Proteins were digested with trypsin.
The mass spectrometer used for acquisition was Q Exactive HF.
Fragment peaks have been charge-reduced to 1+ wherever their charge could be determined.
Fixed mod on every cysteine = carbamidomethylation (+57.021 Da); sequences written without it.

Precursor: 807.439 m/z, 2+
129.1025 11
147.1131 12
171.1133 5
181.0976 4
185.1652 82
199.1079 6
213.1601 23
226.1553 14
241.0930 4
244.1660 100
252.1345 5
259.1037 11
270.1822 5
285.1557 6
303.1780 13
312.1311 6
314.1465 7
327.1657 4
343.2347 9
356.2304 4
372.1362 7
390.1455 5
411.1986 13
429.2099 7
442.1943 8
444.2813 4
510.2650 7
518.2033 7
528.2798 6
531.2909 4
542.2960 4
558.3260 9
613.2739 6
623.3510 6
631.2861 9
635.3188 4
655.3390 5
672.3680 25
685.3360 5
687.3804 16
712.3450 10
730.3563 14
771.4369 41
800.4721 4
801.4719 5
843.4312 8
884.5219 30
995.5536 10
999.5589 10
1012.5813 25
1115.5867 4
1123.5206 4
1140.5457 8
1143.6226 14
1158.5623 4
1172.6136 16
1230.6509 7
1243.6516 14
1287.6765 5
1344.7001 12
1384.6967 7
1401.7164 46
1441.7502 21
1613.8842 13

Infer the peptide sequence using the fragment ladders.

The precursor, m/z 807.439 with charge state 2+, has neutral mass 1612.863 Da.

y ladder from the C-terminus, baseline water + proton = 19.018:
y1 147.1131: +128.0953 = K
y2 244.1660: +97.0529 = P
y3 343.2347: +99.0687 = V
y4 444.2813: +101.0466 = T
y5 558.3260: +114.0447 = N
y6 672.3680: +114.0420 = N
y7 771.4369: +99.0689 = V
y8 884.5219: +113.0850 = L/I
y9 1012.5813: +128.0594 = Q
y10 1143.6226: +131.0413 = M
y11 1230.6509: +87.0283 = S
y12 1287.6765: +57.0256 = G
y13 1344.7001: +57.0236 = G
y14 1401.7164: +57.0163 = G
Final y -> MH+: 212.15 = a gap consistent with L/I + V

Series: b; read from: N-terminus; start: a proton (1.007):
b2 213.1601: +212.1528 = a gap consistent with L/I + V
b3 270.1822: +57.0221 = G
b ion 730.3563: +460.1741 = an unread stretch

What the steps support is <212.1528>GGGSMQLVNNTVPK; they leave the rest open. I and L are not distinguished.

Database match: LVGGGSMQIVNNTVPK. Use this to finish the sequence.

- LV: calculated 212.152, observed 212.1528
Peptide mass: 1612.861 Da (calculated).

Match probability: 0.99
Marked peaks: 147.1131 y1 +K | 244.1660 y2 +P | 343.2347 y3 +V | 444.2813 y4 +T | 558.3260 y5 +N | 672.3680 y6 +N | 771.4369 y7 +V | 884.5219 y8 +I | 1012.5813 y9 +Q | 1143.6226 y10 +M | 1230.6509 y11 +S | 1287.6765 y12 +G | 1344.7001 y13 +G | 1401.7164 y14 +G | 213.1601 b2 +LV | 270.1822 b3 +G | 730.3563 b8 | 129.1025 y1-H2O | 226.1553 y2-H2O | 655.3390 y6-NH3 | 995.5536 y9-NH3 | 1384.6967 y14-NH3 | 712.3450 b8-H2O | 185.1652 a2 | 259.1037 internal GGGS | 429.2099 internal VNNT